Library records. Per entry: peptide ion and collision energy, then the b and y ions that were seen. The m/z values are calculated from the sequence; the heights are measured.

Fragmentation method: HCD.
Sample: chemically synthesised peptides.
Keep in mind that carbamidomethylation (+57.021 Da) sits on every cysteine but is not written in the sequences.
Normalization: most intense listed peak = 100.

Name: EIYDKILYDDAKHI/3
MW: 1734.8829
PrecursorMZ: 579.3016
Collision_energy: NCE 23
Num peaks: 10
132.102 4 y1
243.134 12 b2
269.161 4 y2
431.209 8 y7^2+
583.320 4 y5
608.340 8 y10^2+
665.854 12 y11^2+
698.347 8 y6
747.385 100 y12^2+
861.410 8 y7

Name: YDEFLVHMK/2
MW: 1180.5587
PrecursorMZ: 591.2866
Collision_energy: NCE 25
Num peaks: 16
147.113 13 y1
278.153 23 y2
279.098 82 b2
408.140 47 b3
415.212 42 y3
452.241 39 y7^2+
509.755 22 y8^2+
514.281 45 y4
555.209 15 b4
627.365 60 y5
668.293 11 b5
767.361 5 b6
774.433 67 y6
903.476 100 y7
1018.503 60 y8
1035.460 8 b8

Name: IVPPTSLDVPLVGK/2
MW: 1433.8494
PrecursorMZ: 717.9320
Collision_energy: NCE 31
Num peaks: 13
147.113 2 y1
204.134 8 y2
213.160 2 b2
303.203 4 y3
513.340 5 y5
563.329 9 y11^2+
611.856 100 y12^2+
727.435 2 y7
927.551 2 y9
1019.577 4 b10
1028.599 3 y10
1125.651 4 y11
1222.704 4 y12

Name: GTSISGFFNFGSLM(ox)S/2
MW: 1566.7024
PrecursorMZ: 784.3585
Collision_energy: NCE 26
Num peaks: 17
246.108 14 b3
253.085 100 y2
359.193 8 b4
366.169 24 y3
446.225 15 b5
453.201 9 y4
510.223 20 y5
650.314 16 b7
657.291 42 y6
771.334 29 y7
911.426 10 b9
918.403 43 y8
1058.494 14 b10
1122.492 13 y10
1202.548 12 b12
1209.525 26 y11
1315.632 10 b13

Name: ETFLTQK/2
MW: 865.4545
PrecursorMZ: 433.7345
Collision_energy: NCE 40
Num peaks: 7
147.113 50 y1
231.098 5 b2
275.171 33 y2
376.219 100 y3
489.303 40 y4
636.372 13 y5
737.419 2 y6